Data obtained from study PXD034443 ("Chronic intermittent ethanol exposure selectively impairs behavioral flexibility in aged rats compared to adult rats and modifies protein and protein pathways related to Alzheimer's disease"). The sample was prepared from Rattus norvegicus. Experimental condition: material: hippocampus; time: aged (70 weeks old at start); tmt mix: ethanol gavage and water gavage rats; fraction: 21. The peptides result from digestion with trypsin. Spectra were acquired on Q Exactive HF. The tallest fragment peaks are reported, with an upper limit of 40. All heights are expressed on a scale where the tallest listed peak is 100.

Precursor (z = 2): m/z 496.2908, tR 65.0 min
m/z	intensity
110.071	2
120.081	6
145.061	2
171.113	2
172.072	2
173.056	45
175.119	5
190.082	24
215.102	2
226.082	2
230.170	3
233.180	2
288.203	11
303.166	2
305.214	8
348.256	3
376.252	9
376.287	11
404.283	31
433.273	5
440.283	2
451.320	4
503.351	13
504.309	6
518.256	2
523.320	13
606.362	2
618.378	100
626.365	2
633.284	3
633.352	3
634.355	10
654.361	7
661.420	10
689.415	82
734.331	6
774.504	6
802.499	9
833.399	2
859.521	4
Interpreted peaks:
- 190.082: y2+
- 303.166: y3+
- 404.283: b1+
- 503.351: b2+
- 618.378: b3+
- 689.415: b4+
- 802.499: b5+
- 859.521: b6+
- 172.072: y2-H2O+
- 173.056: y2-NH3+
- 376.287: a1+
- 661.420: a4+
- 774.504: a5+
- 171.113: internal-LG
- 215.102: internal-VD
- 305.214: cleaved tag
Possible peptides:
- [TMTpro]-VVDALGN (almost certain)
Formula: C37[13C]7H75N9[15N]2O14
Precursor error: -0.0 ppm
Share of listed intensity explained: 76%
Bonds covered: 6 of 6
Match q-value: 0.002